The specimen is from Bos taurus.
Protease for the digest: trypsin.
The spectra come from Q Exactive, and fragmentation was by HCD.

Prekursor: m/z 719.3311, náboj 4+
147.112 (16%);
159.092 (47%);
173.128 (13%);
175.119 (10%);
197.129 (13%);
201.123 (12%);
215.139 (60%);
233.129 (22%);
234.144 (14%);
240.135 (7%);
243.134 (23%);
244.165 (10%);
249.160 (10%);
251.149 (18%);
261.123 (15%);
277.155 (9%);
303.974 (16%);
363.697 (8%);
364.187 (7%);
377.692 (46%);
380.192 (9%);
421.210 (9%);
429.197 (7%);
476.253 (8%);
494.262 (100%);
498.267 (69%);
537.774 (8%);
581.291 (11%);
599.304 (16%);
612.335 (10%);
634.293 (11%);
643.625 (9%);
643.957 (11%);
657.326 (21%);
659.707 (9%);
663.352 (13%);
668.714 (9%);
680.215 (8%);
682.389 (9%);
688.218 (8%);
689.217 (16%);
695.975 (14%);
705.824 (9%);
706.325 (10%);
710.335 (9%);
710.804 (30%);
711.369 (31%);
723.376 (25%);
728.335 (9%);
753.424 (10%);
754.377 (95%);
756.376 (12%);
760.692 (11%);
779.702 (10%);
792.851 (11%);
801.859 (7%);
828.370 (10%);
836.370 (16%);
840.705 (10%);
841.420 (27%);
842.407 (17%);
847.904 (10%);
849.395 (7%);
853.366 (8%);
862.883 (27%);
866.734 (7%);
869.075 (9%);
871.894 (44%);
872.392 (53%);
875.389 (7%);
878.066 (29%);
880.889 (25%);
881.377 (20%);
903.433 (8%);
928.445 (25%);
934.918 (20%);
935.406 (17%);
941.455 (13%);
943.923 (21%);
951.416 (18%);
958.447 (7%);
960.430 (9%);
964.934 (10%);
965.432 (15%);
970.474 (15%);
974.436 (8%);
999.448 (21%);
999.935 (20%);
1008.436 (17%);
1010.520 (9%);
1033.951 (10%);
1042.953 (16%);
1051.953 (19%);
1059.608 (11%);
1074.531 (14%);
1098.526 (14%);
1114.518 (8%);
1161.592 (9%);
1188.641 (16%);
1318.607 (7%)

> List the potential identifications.
#1 EIIQDGREEEHHESAWSSPYPYSK	0.99

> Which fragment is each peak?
{"y1": 147.112, "W immonium": 159.092, "a2": 215.139, "internal-PY-CO": 233.129, "y2": 234.144, "b2": 243.134, "internal-PY": 261.123, "y6^2+": 377.692, "y7^2+": 421.210, "y4-H2O": 476.253, "y4": 494.262, "b5-H2O": 581.291, "b5": 599.304, "y5": 657.326, "b12-H2O^2+": 728.335, "y6": 754.377, "b13-H2O^2+": 792.851, "b13^2+": 801.859, "b14-H2O^2+": 836.370, "y7": 841.420, "b15-H2O^2+": 871.894, "b15-NH3^2+": 872.392, "y22^3+": 878.066, "b15^2+": 880.889, "y8": 928.445, "b16-H2O^2+": 964.934, "b16-NH3^2+": 965.432, "b17-H2O^2+": 1008.436, "b18-H2O^2+": 1051.953, "y9": 1114.518, "b11-H2O": 1318.607}

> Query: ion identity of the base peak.
m/z 494.262 = y4; the last 4 residues (PYSK), charge 1+.

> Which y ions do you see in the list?
y1, y2, y4, y5, y6, y7, y8, y9 and y22.